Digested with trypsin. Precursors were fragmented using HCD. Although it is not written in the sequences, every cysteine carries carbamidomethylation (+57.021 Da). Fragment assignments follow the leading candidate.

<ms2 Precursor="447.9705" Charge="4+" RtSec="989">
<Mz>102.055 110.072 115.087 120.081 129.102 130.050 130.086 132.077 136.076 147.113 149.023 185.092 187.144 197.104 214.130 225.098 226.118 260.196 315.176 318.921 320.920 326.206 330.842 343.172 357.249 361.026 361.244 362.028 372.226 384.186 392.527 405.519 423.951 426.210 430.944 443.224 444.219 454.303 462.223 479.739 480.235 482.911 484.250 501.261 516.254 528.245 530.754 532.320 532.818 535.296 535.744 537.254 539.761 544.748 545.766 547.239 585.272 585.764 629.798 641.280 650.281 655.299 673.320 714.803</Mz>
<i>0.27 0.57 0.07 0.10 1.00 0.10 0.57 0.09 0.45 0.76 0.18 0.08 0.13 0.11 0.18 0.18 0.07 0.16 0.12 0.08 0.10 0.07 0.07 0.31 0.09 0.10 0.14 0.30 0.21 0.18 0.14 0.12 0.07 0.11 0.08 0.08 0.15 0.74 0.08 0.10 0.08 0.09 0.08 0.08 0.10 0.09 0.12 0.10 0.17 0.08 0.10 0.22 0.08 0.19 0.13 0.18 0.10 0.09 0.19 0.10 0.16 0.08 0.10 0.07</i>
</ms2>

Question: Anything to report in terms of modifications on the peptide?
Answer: No reportable modification.

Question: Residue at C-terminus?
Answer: Residue: lysine (K).

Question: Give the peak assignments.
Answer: 147.113 = y1 | 260.196 = y2 | 357.249 = y3 | 454.303 = y4 | 539.761 = y9^2 | 392.527 = y10^3 | 516.254 = y13^3 | 129.102 = y1-H2O | 130.086 = y1-NH3 | 530.754 = y9-H2O^2 | 225.098 = b2-H2O | 102.055 = imm. E | 110.072 = imm. H

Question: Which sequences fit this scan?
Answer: NQTRNPENHEDPPLK
P(correct): 0.99
Other possibilities: none in contention

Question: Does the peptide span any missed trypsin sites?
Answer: 1, after R4.

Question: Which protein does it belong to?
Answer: tRNA (guanine(37)-N(1))-methyltransferase (TRMT5, Q32P41), residues 476 to 490.

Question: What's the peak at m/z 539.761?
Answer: At m/z 539.761 the ion is y9^2, which denotes the last 9 residues (ENHEDPPLK), charge 2+.